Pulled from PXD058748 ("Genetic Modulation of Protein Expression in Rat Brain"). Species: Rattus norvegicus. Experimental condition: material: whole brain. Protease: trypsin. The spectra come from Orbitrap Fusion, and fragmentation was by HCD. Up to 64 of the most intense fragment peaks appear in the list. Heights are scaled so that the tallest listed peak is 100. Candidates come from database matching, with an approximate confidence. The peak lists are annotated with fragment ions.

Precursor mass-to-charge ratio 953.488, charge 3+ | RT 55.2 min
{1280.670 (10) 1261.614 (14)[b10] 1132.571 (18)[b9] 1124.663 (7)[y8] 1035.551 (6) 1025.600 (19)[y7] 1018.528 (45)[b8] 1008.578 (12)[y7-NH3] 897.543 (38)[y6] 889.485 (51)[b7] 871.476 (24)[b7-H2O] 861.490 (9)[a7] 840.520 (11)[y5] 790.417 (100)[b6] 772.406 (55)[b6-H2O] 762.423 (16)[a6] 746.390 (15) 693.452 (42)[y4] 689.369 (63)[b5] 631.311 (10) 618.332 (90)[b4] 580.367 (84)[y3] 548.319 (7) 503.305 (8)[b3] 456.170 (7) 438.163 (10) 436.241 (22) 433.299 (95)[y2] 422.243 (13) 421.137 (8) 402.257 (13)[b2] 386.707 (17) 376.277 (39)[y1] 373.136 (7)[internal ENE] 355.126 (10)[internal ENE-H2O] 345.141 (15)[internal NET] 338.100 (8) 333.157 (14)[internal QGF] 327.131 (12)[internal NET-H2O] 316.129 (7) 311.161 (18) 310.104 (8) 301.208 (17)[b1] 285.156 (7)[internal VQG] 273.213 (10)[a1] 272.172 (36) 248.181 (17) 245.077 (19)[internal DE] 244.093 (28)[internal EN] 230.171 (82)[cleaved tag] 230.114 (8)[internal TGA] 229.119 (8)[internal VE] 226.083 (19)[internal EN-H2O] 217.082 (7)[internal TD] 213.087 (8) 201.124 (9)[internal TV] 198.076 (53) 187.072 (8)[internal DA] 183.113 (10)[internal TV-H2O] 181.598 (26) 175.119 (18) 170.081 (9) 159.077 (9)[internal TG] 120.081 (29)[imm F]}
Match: (tmt)-ATTDATVENETGADEVQGFLFGK(tmt) [99%]
Modifications: a TMT 6/10/11-plex tag on the N-terminus and a TMT 6/10/11-plex tag on K23
Chemical formula: C119[13C]8H198N28[15N]2O44
Intensity explained: 78%
Cleavages seen: 18 of 22
Stretches of unproven order: T11-E15